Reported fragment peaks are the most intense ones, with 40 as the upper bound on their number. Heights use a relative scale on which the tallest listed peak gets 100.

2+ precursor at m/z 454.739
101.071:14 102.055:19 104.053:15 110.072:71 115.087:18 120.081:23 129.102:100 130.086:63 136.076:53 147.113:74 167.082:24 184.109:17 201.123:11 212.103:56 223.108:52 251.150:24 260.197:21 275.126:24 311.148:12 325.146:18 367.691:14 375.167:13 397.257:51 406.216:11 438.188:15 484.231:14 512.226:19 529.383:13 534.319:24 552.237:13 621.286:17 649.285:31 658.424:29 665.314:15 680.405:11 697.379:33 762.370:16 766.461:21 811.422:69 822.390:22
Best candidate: PNYHHLK
Conf.: probable, 90%
Alternative assignments: nothing close
Chemical formula: C42H61N13O10
Calculated mass: 907.4664 Da
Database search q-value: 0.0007
Species: Mus musculus
Specificity: one end was not made by the enzyme
Order not shown by the fragments: none
Peak identities: 129.10 [y1-H2O], 147.11 [y1], 110.07 [imm(H)], 811.42 [y6], 130.09 [y1-NH3], 212.10 [b2], 136.08 [imm(Y)], 397.26 [y3], 697.38 [y5], 649.29 [b5], 534.32 [y4], 251.15 [int HL], 275.13 [int HH], 260.20 [y2], 512.23 [b4], 325.15 [b5++], 621.29 [a5], 184.11 [a2], 762.37 [b6], 438.19 [int YHH], 484.23 [a4], 552.24 [int NYHH], 375.17 [b3], 406.22 [y6++]

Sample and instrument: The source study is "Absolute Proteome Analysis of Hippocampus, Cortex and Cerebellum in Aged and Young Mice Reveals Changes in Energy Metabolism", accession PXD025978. The specimen is from Mus musculus. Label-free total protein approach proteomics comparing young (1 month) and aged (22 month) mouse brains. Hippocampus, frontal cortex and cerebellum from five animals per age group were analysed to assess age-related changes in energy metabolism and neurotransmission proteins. Sample conditions: strain: C57BL/10J; extract: SDS lysate, MED FASP LysC and trypsin digest. Protein digestion was performed with trypsin. For these measurements the instrument was Q Exactive HF and fragmentation was done by HCD.